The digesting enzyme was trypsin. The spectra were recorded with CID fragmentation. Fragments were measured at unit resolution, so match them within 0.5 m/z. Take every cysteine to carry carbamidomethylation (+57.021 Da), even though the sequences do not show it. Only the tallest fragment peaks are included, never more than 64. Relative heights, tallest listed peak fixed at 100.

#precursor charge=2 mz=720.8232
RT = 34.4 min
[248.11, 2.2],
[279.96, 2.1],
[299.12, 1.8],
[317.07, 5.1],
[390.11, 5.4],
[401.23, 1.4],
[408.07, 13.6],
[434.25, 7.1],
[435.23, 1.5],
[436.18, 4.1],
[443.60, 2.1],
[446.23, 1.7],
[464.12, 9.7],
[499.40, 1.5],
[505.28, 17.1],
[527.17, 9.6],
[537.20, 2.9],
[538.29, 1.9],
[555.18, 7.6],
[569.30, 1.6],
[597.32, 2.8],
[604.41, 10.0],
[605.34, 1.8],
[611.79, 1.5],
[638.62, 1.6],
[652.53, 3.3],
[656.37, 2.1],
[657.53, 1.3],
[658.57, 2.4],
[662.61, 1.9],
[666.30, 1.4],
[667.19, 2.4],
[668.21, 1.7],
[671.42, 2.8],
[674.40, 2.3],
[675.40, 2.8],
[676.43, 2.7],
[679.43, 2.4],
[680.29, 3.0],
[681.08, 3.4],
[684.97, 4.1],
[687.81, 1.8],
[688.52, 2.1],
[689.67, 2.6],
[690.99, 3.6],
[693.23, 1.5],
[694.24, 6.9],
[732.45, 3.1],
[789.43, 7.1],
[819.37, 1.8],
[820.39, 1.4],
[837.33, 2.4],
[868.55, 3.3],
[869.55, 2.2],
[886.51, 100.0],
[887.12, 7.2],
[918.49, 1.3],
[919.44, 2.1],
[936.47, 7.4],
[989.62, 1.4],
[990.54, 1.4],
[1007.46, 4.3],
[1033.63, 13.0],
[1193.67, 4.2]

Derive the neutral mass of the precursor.
Neutral mass = 2 × (m/z − 1.00728) = 1439.632 Da.

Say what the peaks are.
434.25	y4+
505.28	y5+
604.41	y6+
732.45	y7+
789.43	y8+
886.51	y9+
1033.63	y10+
1193.67	y11+
597.32	y11++
248.11	b2+
408.07	b3+
555.18	b4+
837.33	b7+
936.47	b8+
1007.46	b9+
868.55	y9-H2O+
390.11	b3-H2O+
537.20	b4-H2O+
819.37	b7-H2O+
919.44	b8-NH3+
527.17	a4+
435.23	y4+ M+1
605.34	y6+ M+1

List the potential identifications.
{"CSCFPGQVAGTTR": "99%"}

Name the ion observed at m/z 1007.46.
Ion: b9+. m/z: 1007.46. Corresponds to the first 9 residues (CSCFPGQVA), charge 1+.